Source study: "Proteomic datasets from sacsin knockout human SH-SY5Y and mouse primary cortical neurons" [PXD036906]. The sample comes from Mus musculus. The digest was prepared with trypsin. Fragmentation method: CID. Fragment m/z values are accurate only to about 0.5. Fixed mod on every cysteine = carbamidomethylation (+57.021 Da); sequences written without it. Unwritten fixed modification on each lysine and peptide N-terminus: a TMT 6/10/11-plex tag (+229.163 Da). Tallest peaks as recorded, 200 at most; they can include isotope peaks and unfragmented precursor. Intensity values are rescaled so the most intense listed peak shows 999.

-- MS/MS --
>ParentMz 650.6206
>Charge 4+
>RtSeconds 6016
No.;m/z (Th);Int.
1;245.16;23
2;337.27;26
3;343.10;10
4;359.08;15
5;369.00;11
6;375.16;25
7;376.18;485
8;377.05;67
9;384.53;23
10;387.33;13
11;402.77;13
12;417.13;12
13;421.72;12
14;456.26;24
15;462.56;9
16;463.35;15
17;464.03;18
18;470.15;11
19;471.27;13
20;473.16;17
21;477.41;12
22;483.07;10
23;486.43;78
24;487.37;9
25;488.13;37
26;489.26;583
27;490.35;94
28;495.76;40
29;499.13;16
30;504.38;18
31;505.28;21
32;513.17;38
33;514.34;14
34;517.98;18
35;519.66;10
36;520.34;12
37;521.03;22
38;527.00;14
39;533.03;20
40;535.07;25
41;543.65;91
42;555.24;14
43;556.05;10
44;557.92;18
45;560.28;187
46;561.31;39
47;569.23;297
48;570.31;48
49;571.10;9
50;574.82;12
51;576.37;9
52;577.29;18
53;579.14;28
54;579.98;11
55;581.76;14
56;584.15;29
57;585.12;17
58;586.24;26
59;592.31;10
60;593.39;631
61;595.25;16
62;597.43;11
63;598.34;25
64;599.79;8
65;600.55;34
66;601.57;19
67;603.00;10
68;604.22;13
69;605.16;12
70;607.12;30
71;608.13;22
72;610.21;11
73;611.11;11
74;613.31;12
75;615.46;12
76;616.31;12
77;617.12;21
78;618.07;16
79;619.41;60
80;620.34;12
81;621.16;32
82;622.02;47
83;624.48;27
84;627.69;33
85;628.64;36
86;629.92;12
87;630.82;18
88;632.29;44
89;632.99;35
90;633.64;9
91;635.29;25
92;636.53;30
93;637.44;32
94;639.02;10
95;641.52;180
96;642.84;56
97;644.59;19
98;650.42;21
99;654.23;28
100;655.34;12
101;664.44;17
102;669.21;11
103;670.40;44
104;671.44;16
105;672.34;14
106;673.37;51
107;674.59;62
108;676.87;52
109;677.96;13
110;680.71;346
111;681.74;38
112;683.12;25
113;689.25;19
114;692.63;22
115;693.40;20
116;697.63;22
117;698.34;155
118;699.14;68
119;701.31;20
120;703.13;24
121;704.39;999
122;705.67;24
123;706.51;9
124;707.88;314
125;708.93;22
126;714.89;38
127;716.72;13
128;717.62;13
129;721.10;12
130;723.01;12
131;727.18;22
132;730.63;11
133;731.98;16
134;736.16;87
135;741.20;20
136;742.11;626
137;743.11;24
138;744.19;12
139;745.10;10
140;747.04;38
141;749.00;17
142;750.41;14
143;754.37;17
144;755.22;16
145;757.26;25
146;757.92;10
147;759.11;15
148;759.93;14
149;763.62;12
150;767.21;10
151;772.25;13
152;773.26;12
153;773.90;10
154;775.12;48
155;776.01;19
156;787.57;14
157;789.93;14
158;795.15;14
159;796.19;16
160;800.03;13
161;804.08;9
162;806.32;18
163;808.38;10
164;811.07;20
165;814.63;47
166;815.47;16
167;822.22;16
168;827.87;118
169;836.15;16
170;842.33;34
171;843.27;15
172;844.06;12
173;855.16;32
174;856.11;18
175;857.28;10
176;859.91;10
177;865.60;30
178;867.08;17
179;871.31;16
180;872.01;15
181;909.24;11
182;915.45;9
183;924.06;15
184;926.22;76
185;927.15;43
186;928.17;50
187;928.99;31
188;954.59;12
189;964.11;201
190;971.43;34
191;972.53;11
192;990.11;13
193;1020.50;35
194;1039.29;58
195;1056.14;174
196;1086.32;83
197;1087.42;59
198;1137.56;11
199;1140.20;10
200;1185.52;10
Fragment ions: 376.18 y1, 489.26 y2, 560.28 y3, 673.37 y4, 707.88 y11(2+), 456.26 b2, 569.23 b3, 670.40 b4, 842.33 b6, 971.43 b7, 1086.32 b8, 543.65 b8(2+), 593.39 b9(2+), 964.11 b16(2+), 1056.14 b18(2+), 827.87 b13-H2O(2+) or b13-NH3(2+), 377.05 y1 iso1, 490.35 y2 iso1, 561.31 y3 iso1, 570.31 b3 iso1, 671.44 b4 iso1, 843.27 b6 iso1, 972.53 b7 iso1, 1087.42 b8 iso1
Peptide call: IIITGDEDVDQDQALALAIK - 0.99
Modified residues: only the fixed ones | Formula: C109[13C]8H197N25[15N]2O38 | Calculated mass: 2598.4522 Da | Error: +0.4 ppm | Explained intensity: 38% | Cleavages seen: 11 of 19 | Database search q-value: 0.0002 | Species: Mus musculus | Observed mass: 2598.453 Da | Stretches of unproven order: I1-I2, G5-D6, D10-A16